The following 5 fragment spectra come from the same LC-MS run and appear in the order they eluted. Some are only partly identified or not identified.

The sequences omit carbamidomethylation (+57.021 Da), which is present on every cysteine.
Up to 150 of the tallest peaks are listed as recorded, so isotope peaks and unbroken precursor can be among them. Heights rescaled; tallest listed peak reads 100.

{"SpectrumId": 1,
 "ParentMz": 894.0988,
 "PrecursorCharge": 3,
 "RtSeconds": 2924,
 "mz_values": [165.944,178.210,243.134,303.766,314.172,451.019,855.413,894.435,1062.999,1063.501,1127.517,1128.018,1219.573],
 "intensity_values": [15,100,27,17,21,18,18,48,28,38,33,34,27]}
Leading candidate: LEAIEDDSVKETDSSSASAATPSK[+114.0429]K, very weak, 30% or LEAIEDDSVK[+114.0429]ETDSSSASAATPSKK, very weak, 30%
Positional isomers that this scan does not fully resolve.
Labelled peaks for the first candidate:
243.134 → b2
314.172 → b3
1062.999 → y20++
1063.501 → y20++ M+1
1127.517 → y21++
1128.018 → y21++ M+1
1219.573 → y23++

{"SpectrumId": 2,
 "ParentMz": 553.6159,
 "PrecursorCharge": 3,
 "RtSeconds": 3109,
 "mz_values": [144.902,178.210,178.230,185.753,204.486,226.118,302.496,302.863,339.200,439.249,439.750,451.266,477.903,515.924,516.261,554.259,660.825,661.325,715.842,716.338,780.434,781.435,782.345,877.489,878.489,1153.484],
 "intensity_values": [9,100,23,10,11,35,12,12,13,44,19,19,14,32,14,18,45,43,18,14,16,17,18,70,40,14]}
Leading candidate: LPQPEGCPSK[+114.0429]LYR, strong, 90%
Labelled peaks:
226.118 → internal PQ
339.200 → b3
439.249 → y6++
439.750 → y6++ M+1
451.266 → y3
660.825 → y10++
661.325 → y10++ M+1
715.842 → y11-H2O++
716.338 → y11-H2O++ M+1
780.434 → y5
782.345 → b7
877.489 → y6
878.489 → y6 M+1

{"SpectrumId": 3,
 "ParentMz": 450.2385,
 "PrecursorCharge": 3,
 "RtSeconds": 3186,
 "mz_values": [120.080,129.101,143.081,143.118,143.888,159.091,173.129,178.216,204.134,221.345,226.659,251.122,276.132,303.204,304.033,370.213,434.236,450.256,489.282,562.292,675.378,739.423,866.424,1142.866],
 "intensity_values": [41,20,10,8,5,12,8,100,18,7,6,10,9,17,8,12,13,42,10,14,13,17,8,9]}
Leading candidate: AAVK[+114.0429]GDGFWVGK, strong, 90%
Labelled peaks:
120.080 → immonium F
129.101 → y1-H2O
143.081 → b2
159.091 → immonium W
204.134 → y2
303.204 → y3
489.282 → y4

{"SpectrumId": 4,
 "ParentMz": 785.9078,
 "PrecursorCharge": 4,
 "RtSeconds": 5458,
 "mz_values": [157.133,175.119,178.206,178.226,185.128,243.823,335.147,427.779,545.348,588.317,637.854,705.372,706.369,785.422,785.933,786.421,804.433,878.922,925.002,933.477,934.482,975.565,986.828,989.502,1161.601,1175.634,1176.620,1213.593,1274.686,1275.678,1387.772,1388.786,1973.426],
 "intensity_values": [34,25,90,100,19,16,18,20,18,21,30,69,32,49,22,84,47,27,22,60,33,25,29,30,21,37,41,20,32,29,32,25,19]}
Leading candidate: AILQHLGLESTCDDSIIVK[+114.0429]EVCTVVAR, strong, 90%
Labelled peaks:
157.133 → a2
175.119 → y1
185.128 → b2
545.348 → y5
588.317 → y9++
637.854 → y10++
705.372 → y6
706.369 → y6 M+1
804.433 → y7
933.477 → y8
934.482 → y8 M+1
975.565 → b9
989.502 → y16++
1175.634 → y9
1274.686 → y10
1387.772 → y11
1388.786 → y11 M+1

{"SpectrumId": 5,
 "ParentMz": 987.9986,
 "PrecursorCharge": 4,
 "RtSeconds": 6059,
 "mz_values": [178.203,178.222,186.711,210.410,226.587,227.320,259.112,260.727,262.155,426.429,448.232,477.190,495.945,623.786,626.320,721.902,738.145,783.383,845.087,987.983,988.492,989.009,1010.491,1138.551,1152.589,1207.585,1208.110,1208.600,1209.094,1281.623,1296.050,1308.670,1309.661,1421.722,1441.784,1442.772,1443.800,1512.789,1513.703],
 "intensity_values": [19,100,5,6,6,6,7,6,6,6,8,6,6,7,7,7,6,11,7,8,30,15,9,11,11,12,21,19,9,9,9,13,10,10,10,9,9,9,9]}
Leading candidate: FQEHLQLQNLGINPANIGFSTLTMESDK[+114.0429]FICIR, strong, 90%
Labelled peaks:
259.112 → b2-NH3
448.232 → y3
626.320 → b10++
783.383 → b6
1138.551 → b9
1152.589 → y8
1207.585 → y20++
1281.623 → y9
1308.670 → b11
1421.722 → b12
1513.703 → y11

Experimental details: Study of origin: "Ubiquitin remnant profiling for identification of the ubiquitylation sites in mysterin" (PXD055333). Sample organism: Homo sapiens. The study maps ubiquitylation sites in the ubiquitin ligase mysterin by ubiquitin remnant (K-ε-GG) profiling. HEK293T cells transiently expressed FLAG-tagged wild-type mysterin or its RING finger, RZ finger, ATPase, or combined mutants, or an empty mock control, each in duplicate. The digesting enzyme was trypsin. Spectra were recorded on Orbitrap Fusion Lumos using HCD fragmentation.